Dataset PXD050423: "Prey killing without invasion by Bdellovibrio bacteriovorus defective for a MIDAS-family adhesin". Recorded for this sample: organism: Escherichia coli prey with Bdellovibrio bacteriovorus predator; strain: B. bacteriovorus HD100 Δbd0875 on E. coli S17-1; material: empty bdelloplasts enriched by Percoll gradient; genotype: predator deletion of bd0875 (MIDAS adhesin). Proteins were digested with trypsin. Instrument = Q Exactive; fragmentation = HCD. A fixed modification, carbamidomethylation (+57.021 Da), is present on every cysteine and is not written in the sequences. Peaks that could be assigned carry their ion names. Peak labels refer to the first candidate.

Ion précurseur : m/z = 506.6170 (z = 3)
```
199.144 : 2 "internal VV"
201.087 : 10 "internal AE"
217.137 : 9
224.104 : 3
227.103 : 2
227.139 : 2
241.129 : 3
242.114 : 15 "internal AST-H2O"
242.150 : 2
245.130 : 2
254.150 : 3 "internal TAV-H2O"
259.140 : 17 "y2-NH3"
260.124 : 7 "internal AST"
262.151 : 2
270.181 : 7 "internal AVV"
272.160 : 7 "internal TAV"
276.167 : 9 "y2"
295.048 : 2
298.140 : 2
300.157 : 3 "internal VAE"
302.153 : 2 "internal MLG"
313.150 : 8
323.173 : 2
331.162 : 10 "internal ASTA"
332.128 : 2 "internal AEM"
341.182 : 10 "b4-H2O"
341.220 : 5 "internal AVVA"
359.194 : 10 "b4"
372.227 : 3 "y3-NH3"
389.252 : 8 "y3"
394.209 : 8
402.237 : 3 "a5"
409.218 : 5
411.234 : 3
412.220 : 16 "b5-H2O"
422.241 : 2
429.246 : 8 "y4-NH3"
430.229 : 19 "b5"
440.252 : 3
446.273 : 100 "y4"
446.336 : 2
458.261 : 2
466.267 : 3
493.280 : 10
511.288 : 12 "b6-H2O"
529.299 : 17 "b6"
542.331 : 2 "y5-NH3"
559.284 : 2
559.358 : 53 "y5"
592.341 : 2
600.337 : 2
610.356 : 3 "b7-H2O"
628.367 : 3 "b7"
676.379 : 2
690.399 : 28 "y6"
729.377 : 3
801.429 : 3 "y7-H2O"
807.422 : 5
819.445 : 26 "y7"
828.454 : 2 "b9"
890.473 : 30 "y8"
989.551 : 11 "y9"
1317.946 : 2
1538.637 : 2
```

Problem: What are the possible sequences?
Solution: VASTAVVAEMLGLTR
Confidence in the match: secure
Close rivals: none found

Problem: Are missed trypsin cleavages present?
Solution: No, none.